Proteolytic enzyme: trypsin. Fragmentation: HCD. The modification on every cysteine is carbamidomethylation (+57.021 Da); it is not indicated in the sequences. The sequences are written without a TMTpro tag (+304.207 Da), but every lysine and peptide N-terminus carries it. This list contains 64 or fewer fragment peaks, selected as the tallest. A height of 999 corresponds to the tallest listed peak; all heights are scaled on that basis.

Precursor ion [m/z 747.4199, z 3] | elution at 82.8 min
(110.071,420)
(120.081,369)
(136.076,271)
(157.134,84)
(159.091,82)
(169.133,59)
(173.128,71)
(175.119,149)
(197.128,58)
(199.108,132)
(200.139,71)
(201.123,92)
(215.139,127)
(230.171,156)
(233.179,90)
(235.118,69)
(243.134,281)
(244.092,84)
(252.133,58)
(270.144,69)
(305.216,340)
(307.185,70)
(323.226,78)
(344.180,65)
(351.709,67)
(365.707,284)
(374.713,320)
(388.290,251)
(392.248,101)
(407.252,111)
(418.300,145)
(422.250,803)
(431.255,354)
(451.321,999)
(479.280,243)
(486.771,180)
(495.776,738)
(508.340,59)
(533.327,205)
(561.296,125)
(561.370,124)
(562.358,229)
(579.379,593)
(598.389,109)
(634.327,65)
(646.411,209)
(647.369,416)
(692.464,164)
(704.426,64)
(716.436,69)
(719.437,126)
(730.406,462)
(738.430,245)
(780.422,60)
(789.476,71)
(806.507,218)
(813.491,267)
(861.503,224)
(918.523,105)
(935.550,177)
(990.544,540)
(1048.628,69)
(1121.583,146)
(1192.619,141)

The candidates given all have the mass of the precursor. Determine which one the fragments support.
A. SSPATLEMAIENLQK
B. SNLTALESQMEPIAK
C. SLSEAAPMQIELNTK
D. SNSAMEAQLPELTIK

It's A: SSPATLEMAIENLQK. Matched b and y ions per candidate: 13 for A, 2 for B, 2 for C and 2 for D.

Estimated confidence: confident, 99%
Ion assignments: 252.133: int PAT-18; 270.144: int PAT; 305.216: tag ion; 344.180: int TLE; 392.248: b1; 451.321: y1; 479.280: b2; 561.370: y2-18; 562.358: y2-17; 579.379: y2; 647.369: b4; 692.464: y3; 730.406: b5-18; 789.476: y4-17; 806.507: y4; 861.503: b6; 918.523: y5-17; 935.550: y5; 990.544: b7; 1048.628: y6; 1121.583: b8; 1192.619: b9